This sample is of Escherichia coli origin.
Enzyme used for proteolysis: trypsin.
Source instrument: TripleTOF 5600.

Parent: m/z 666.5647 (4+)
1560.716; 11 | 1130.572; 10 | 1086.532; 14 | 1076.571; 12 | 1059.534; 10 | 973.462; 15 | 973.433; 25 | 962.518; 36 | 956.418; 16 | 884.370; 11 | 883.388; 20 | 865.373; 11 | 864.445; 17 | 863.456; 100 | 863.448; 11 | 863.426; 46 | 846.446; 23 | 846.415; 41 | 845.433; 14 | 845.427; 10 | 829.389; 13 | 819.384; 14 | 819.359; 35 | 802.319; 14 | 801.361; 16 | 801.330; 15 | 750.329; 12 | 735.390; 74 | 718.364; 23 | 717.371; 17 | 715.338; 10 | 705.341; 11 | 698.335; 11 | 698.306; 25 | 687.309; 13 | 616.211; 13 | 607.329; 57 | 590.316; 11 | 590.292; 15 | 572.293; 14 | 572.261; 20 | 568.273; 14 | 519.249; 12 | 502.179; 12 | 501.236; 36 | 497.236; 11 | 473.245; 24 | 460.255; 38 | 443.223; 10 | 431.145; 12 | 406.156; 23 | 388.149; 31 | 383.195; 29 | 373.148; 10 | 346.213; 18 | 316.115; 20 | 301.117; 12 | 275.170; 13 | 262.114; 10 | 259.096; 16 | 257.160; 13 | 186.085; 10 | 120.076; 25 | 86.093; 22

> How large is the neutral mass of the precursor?
A neutral mass of 2662.230 Da follows from (m/z − 1.00728) × 4.

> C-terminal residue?
Residue: lysine (K).

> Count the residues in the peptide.
It has 24 residues.

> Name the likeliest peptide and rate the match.
EEFLADNPGIDAEDANVQQFNAQK
P(correct): 0.99

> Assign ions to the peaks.
y6 (735.390) | y5 (607.329) | y7-NH3 (846.415) | y4 (460.255) | b4-H2O (501.236) | y8 (962.518) | b7 (819.359) | b3-H2O (388.149) | int(PGID) (383.195) | b9 (973.433) | y8-NH3++ (473.245) | y6-NH3 (718.364) | b3 (406.156) | int(DAE) (316.115) | y3 (346.213) | b2 (259.096) | b9-NH3 (956.418) | b7-H2O (801.330) | b5 (590.292) | b7-NH3 (802.319) | b10 (1086.532) | b6-H2O (687.309) | y2 (275.170) | int(DAED) (431.145) | b4 (519.249) | y9 (1076.571) | int(ADN) (301.117) | y7 (863.448) | y14-NH3 (1560.716) | y9-NH3 (1059.534) | y10-NH3 (1130.572) | y4-NH3 (443.223)

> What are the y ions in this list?
y2, y3, y4, y5, y6, y7, y8 and y9.